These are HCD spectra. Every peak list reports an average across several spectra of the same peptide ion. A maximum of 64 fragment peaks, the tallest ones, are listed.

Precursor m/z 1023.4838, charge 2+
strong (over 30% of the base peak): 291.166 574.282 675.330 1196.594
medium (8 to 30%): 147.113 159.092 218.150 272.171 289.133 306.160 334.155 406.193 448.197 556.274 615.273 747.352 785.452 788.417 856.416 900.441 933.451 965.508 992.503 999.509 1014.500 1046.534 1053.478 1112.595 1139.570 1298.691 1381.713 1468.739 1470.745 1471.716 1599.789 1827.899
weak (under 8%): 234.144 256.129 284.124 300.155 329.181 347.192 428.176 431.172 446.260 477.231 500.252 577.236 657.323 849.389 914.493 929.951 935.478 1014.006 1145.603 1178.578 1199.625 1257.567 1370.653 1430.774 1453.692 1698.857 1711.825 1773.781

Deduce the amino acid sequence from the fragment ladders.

Precursor at m/z 1023.4838 and 2+, hence neutral mass 2044.953 Da.

Here is the y series, read from the C-terminus and starting from water plus a proton (19.018):
y1 147.113: +128.095 = K
y2 234.144: +87.031 = S
y3 291.166: +57.022 = G
y4 406.193: +115.027 = D
y5 477.231: +71.038 = A
y6 574.282: +97.051 = P
y7 675.330: +101.048 = T
y8 788.417: +113.087 = L/I
y9 935.478: +147.061 = F
y10 992.503: +57.025 = G
y11 1139.570: +147.067 = F
y12 1196.594: +57.024 = G
Step from the final y ion to the whole peptide (MH+): 849.37 = residues not identified by this step

Reading from the N-terminal end, the b series starts at a proton (1.007):
b2 334.155: +333.148 = perhaps F + W (order unknown)
b3 448.197: +114.042 = N
b4 577.236: +129.039 = E

From b 577.236, y 1196.594 and the neutral mass: 273.14 = residues not identified by this step

What the steps support is [333.148]NE[273.14]GFGFLTPADGSK; they leave the rest open. L = Leu or Ile.

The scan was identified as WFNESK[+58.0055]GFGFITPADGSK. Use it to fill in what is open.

333.148 = WF (calculated 333.148)
273.14 = SK[+58.0055] (calculated 273.132)
The peptide's calculated mass is 2044.953 Da.

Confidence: 99%
Peak assignments: [(147.113, "y1"), (234.144, "y2"), (291.166, "y3"), (406.193, "y4"), (477.231, "y5"), (574.282, "y6"), (675.330, "y7"), (788.417, "y8"), (935.478, "y9"), (992.503, "y10"), (1139.570, "y11"), (1196.594, "y12"), (334.155, "b2"), (448.197, "b3"), (577.236, "b4"), (556.274, "y6-H2O"), (657.323, "y7-H2O"), (1178.578, "y12-H2O"), (431.172, "b3-NH3"), (306.160, "a2"), (284.124, "internal-PAD"), (428.176, "internal-PADGS"), (159.092, "immonium W")]